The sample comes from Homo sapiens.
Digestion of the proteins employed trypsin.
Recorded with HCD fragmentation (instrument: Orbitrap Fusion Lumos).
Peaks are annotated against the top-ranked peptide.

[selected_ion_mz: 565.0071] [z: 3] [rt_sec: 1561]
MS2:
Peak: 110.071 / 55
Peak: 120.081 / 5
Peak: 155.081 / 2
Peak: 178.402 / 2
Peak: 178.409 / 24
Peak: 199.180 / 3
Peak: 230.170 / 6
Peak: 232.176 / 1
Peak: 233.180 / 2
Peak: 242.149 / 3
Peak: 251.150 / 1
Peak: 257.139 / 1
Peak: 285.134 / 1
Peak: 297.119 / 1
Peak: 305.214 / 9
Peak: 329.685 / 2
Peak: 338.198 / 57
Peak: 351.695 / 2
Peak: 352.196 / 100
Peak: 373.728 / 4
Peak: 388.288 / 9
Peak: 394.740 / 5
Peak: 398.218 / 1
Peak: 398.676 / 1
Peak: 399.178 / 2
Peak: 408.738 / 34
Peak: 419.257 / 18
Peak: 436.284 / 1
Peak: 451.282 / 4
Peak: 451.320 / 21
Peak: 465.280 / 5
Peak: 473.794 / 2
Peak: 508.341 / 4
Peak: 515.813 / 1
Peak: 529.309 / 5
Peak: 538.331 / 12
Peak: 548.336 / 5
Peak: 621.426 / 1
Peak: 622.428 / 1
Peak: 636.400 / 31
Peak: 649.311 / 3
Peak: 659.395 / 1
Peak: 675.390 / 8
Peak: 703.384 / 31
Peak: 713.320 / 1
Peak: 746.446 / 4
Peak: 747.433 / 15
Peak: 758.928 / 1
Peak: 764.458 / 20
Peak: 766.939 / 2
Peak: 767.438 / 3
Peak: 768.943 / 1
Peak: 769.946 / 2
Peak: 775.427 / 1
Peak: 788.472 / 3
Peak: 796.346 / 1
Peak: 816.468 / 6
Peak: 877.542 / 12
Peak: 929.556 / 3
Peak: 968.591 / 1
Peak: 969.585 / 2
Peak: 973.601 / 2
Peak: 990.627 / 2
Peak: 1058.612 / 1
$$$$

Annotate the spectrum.
110.071 = H immonium, 120.081 = F immonium, 242.149 = internal-IQ, 251.150 = internal-HL, 257.139 = internal-FH-CO, 285.134 = internal-FH, 305.214 = cleaved tag, 352.196 = b3++, 398.218 = internal-FHL, 408.738 = b4++, 419.257 = b1+, 451.320 = y1+, 465.280 = b5++, 529.309 = b6++, 538.331 = a2+, 548.336 = y2-NH3+, 636.400 = y3+, 675.390 = a3+, 703.384 = b3+, 746.446 = y4-H2O+, 747.433 = y4-NH3+, 764.458 = y4+, 788.472 = a4+, 816.468 = b4+, 877.542 = y5+, 929.556 = b5+, 973.601 = y6-NH3+, 990.627 = y6+

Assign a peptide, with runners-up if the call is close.
[TMTpro]-NFHLIQANK[TMTpro]
Match probability: 99%
Next best: nothing close

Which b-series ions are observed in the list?
b1, b3, b4, b5 and b6.

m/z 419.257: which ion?
Peak m/z 419.257 -> b1+: the first residue (N), charge 1+.

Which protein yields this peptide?
Mesoderm induction early response protein 2 (MIER2, Q8N344), residues 320 to 328.